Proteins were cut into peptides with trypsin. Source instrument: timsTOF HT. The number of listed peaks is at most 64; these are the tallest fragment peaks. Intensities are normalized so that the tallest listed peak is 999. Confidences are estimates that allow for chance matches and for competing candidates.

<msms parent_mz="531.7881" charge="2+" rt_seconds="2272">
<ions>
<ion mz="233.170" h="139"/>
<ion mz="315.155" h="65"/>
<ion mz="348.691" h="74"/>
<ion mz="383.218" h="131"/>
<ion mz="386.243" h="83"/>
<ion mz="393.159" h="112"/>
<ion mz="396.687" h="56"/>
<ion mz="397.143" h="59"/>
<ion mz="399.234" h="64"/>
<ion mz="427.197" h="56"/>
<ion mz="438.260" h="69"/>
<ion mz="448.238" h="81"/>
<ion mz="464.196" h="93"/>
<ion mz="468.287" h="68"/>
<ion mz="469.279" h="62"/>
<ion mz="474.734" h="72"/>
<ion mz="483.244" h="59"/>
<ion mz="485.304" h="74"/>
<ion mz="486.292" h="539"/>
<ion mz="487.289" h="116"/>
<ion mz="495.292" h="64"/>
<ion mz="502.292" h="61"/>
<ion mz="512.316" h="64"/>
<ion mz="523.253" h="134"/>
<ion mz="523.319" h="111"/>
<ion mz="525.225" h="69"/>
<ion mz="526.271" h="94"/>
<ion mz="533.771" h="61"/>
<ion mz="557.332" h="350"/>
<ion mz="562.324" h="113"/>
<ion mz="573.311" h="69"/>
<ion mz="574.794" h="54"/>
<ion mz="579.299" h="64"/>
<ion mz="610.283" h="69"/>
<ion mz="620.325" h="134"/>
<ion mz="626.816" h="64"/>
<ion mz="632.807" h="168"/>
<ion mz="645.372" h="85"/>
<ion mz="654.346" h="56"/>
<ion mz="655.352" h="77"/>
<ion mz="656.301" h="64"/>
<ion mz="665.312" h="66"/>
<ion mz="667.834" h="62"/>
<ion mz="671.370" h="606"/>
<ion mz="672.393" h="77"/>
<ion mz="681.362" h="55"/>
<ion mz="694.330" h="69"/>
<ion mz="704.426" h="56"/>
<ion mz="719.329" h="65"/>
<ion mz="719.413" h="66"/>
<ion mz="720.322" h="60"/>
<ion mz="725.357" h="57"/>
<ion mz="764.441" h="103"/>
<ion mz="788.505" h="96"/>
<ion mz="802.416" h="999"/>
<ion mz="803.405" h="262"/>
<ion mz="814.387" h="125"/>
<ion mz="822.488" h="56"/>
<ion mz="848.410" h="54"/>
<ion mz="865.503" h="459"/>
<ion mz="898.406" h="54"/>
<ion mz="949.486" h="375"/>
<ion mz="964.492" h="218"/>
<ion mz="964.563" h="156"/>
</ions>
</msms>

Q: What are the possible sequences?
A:
- LFMNAPEIK (firm)

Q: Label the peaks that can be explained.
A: 393.159 is int(FMN) | 464.196 is int(FMNA) | 468.287 is y4-H2O | 486.292 is y4 | 557.332 is y5 | 654.346 is y6-NH3 | 671.370 is y6 | 802.416 is y7 | 949.486 is y8

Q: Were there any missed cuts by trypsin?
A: Zero missed sites.